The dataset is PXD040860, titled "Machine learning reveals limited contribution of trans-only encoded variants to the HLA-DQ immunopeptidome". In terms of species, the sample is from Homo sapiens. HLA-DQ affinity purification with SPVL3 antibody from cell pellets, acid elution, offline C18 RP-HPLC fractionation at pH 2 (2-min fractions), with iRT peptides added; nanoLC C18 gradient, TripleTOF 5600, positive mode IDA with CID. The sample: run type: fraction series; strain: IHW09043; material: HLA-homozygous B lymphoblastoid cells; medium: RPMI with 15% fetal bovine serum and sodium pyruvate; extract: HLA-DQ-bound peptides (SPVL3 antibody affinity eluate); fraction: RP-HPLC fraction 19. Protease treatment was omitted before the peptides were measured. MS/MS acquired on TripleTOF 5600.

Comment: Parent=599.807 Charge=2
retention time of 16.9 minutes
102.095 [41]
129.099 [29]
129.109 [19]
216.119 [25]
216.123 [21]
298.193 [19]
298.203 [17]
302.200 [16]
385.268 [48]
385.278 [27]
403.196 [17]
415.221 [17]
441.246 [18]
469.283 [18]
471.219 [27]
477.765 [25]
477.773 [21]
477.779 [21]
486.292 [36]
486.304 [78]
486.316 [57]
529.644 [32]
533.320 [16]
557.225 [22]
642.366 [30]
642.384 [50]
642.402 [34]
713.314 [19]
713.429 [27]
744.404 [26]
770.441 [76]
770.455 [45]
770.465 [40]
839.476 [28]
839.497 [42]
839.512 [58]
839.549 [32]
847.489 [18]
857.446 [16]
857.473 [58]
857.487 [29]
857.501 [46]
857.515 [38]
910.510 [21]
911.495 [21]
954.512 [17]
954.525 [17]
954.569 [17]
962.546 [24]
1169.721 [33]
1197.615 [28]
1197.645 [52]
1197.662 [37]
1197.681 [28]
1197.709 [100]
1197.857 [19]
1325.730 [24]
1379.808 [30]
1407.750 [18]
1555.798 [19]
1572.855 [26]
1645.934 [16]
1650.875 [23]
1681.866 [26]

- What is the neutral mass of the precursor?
  From (m/z − 1.00728) × 2 we get 1197.599 Da.

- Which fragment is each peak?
  486.304 is y4, 770.455 is y8, 642.402 is y6, 857.487 is y9, 839.476 is y9-18, 713.429 is y7, 557.225 is b6, 477.773 is y10^2+, 713.314 is b8, 469.283 is y4-17, 954.525 is y10

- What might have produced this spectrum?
  EDPSGAGVPRTL, probability 99%

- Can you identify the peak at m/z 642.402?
  mz=642.402; ion=y6; description=the last 6 residues (GVPRTL), charge 1+

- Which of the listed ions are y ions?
  y4, y6, y7, y8, y9 and y10.

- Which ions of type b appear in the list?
  b6 and b8.